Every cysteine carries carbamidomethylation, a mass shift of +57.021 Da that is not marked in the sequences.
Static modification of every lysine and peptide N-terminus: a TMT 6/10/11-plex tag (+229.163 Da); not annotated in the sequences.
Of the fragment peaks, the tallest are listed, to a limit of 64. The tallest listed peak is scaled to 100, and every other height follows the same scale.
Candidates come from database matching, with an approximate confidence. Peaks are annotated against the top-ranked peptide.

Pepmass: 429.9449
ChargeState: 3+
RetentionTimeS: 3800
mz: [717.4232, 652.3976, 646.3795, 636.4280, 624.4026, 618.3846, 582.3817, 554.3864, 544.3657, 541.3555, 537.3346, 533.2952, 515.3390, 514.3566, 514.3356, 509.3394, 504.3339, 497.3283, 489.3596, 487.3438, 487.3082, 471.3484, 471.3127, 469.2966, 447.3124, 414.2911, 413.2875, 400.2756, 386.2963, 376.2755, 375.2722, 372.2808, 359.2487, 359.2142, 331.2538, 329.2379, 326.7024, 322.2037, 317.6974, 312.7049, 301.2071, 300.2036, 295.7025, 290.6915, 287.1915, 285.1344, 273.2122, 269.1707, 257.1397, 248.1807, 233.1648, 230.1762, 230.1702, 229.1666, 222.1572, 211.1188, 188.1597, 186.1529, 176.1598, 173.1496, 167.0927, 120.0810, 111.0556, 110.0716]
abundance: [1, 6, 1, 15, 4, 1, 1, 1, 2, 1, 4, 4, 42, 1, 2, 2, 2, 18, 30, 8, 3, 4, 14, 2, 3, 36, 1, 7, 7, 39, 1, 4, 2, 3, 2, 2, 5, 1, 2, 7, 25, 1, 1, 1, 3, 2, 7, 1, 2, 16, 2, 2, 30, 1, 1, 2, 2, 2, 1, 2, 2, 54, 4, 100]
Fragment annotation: 376.2755 y1 +K | 489.3596 y2 +L | 636.4280 y3 +F | 301.2071 b1 +A | 414.2911 b2 +L | 515.3390 b3 +T | 652.3976 b4 +H | 326.7024 b4^2 | 359.2487 y1-17 | 471.3484 y2-18 | 497.3283 b3-18 | 317.6974 b4-18^2 | 273.2122 a1 | 386.2963 a2 | 487.3438 a3 | 624.4026 a4 | 257.1397 int(HF-28) | 285.1344 int(HF) | 110.0716 H immonium | 120.0810 F immonium | 230.1702 intact tag
Ranking:
1) ALTHFLK, near certain, 99%
Modified residues: only the fixed ones; Monoisotopic mass: 1286.8116 Da; Intensity explained: 78%; Bonds covered: 6 of 6; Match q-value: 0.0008; Protein match: Superkiller complex protein 3 (SKIC3, Q6PGP7); Position in protein: 478-484; Residues whose order the peaks leave open: none

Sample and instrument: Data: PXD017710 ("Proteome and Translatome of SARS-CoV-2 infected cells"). The specimen is from Homo sapiens. Sample details: run type: fraction series; material: cells; fraction: 8. The peptides come from proteins digested with trypsin. The spectra come from Q Exactive HF, and fragmentation was by HCD.